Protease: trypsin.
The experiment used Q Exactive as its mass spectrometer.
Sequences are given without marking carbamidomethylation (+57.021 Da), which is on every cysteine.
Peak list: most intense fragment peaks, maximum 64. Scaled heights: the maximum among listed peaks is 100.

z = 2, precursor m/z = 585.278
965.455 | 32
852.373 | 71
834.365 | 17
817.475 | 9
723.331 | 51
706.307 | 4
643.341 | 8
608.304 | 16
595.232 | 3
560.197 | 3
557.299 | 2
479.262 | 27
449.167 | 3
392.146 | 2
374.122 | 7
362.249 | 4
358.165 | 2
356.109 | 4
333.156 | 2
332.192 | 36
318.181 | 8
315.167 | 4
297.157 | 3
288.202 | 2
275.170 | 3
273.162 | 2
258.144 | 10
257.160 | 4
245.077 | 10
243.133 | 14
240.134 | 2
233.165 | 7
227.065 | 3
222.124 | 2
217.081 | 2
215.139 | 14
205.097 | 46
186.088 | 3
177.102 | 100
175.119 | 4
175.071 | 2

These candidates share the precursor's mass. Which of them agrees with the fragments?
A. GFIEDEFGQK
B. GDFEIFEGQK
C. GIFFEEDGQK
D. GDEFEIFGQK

Option A. Totals of matched b and y ions: 9 for A, 4 for B, 5 for C and 4 for D.

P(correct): 0.99
Fragment assignments: 177.10 a2+, 186.09 int. GQ, 205.10 b2+, 215.14 int. IE-CO, 217.08 int. ED-CO, 227.07 int. ED-H2O, 243.13 int. IE, 245.08 int. ED, 257.16 y2-H2O+, 258.14 y2-NH3+, 275.17 y2+, 315.17 y3-NH3+, 318.18 b3+, 332.19 y3+, 333.16 int. FGQ, 356.11 int. EDE-H2O, 374.12 int. EDE, 392.15 int. DEF, 449.17 int. DEFG, 479.26 y4+, 608.30 y5+, 706.31 y6-NH3+, 723.33 y6+, 834.37 y7-H2O+, 852.37 y7+, 965.46 y8+